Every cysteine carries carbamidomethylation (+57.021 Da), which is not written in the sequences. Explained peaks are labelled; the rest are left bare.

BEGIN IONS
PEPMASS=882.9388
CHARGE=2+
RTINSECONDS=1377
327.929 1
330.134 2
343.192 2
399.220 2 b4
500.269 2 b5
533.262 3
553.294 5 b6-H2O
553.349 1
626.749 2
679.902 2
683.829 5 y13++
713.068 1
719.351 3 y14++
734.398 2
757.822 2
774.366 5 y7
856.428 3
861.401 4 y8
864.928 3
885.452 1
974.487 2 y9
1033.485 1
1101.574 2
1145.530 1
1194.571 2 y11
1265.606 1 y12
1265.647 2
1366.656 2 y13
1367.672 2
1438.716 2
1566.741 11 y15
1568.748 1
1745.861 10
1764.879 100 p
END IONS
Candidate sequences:
1. VVEATAYGLSHSQSSTK (0.99)
Mods: none
Molecular formula: C75H121N21O28
Mass error: -3.4 ppm
Matched intensity: 75%
Bonds covered: 8 of 16
Residues the ladder does not order: Y7-G8, H11-K17

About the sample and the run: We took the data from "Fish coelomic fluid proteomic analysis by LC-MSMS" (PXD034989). enzyme=trypsin. Spectra were acquired on timsTOF Pro.